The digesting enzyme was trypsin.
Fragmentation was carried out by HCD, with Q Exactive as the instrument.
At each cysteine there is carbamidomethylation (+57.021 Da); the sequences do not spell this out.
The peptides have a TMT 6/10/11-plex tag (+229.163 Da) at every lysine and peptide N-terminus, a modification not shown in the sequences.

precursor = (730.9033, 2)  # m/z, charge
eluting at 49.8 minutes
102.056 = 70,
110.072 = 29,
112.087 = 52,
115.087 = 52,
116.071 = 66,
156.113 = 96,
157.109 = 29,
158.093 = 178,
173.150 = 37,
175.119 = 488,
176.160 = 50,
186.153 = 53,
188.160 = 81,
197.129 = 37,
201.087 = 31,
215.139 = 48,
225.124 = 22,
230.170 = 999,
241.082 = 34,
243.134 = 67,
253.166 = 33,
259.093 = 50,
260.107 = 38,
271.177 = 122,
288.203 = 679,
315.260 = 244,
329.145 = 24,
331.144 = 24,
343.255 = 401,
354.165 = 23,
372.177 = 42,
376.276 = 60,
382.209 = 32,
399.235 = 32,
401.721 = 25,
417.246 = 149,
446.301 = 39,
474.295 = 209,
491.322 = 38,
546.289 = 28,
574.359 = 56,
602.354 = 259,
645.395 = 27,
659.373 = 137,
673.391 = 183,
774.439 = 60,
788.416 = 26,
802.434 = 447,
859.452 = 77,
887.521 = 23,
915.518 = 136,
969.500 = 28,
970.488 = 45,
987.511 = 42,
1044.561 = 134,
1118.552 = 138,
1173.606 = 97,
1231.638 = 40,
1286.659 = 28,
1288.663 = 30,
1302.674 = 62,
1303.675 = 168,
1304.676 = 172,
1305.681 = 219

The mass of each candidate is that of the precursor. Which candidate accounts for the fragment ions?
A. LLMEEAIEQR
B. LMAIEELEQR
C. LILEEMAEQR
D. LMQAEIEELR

Result: D, LMQAEIEELR. How many b and y ions does each candidate match? 3 for A, 5 for B, 3 for C and 17 for D.

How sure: near certain, 99%
Peaks accounted for: E immonium at 102.056 | R-17 immonium at 112.087 | y1-18 at 157.109 | y1-17 at 158.093 | y1 at 175.119 | AE internal at 201.087 | EI-28 internal at 215.139 | EI-18 internal at 225.124 | tag ion at 230.170 | EE-18 internal at 241.082 | EI internal at 243.134 | EE internal at 259.093 | MQ internal at 260.107 | y2-17 at 271.177 | y2 at 288.203 | a1 at 315.260 | QAE internal at 329.145 | MQA internal at 331.144 | b1 at 343.255 | EIE-18 internal at 354.165 | EIE internal at 372.177 | y3-18 at 399.235 | y3 at 417.246 | a2 at 446.301 | b2 at 474.295 | y4 at 546.289 | a3 at 574.359 | b3 at 602.354 | a4 at 645.395 | y5 at 659.373 | b4 at 673.391 | a5 at 774.439 | y6 at 788.416 | b5 at 802.434 | y7 at 859.452 | a6 at 887.521 | b6 at 915.518 | y8-18 at 969.500 | y8-17 at 970.488 | y8 at 987.511 | b7 at 1044.561 | y9 at 1118.552 | b8 at 1173.606